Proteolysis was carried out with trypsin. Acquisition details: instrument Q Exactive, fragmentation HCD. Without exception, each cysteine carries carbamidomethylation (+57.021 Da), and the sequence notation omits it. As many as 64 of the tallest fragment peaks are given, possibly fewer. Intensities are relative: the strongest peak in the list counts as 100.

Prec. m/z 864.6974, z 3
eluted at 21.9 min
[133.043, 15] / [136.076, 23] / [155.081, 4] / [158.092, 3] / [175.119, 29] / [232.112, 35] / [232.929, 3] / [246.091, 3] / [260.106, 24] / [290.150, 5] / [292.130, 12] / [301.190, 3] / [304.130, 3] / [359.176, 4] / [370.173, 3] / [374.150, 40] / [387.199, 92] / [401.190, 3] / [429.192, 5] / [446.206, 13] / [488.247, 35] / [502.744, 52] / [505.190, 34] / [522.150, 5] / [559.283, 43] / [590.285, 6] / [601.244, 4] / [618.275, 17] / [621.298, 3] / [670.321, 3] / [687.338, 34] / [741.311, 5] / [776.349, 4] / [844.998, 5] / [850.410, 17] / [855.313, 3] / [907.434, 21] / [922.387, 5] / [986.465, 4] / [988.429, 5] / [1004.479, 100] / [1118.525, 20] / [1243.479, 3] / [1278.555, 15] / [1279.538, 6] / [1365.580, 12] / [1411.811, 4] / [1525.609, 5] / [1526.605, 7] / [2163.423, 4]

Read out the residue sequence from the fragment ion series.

Precursor neutral mass is 2591.070 Da (m/z 864.6974, charge state 3+).

Here is the y series, read from the C-terminus and starting from water plus a proton (19.018):
y1 175.119: +156.101 = R
y2 290.150: +115.031 = D
y3 387.199: +97.049 = P
y4 488.247: +101.048 = T
y5 559.283: +71.036 = A
y6 687.338: +128.055 = Q
y7 850.410: +163.072 = Y
y8 907.434: +57.024 = G
y9 1004.479: +97.045 = P
y10 1118.525: +114.046 = N
y11 1278.555: +160.030 = C(+57.02)
y12 1365.580: +87.025 = S
y13 1525.609: +160.029 = C(+57.02)
MH+ exceeds the last y ion by 1066.47, corresponding to a gap of unknown composition

b series, reading in from the N-terminus, initial value a proton (1.007):
b2 260.106: +259.099 = a mass that would fit C(+57.02) + V, or M + Q
b3 374.150: +114.044 = N
b4 505.190: +131.040 = M
b5 618.275: +113.085 = L/I
b7 776.349: +158.074 = a mass that would fit A + S, or G + T

Across the two ladders, b 776.349 to the complement of y 1525.609: 291.13 = a mass that would fit Q + Y

Reading, N- to C-terminus: [259.099]NML[158.074][291.13]CSCNPGYQATPDR (unresolved stretches are given as masses). L is written for L/I.

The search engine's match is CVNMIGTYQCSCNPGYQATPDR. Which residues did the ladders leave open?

259.099: C[+57.0215]V, 259.099 by calculation
158.074: GT, 158.069 by calculation
291.13: YQ, 291.122 by calculation
Whole peptide: calculated 2591.066 Da, measured 2591.070.

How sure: 99%
Explained peaks:
- y(9)+, 1004.479
- y(3)+, 387.199
- y(9)++, 502.744
- y(5)+, 559.283
- b(3)+, 374.150
- a(2)+, 232.112
- y(4)+, 488.247
- y(6)+, 687.338
- b(4)+, 505.190
- y(1)+, 175.119
- b(2)+, 260.106
- imm. Y, 136.076
- y(8)+, 907.434
- y(10)+, 1118.525
- y(7)+, 850.410
- b(5)+, 618.275
- a(1)+, 133.043
- y(11)+, 1278.555
- PGYQ internal, 446.206
- y(12)+, 1365.580
- YQ internal, 292.130
- y(13)+ M+1, 1526.605
- y(13)+, 1525.609
- b(8)-NH3+, 922.387
- y(2)+, 290.150
- b(5)-NH3+, 601.244
- y(9)-H2O+, 986.465
- b(7)+, 776.349
- NMI internal, 359.176
- PG internal, 155.081
- y(6)-NH3+, 670.321
- y(3)-NH3+, 370.173
- NM internal, 246.091
- y(1)-NH3+, 158.092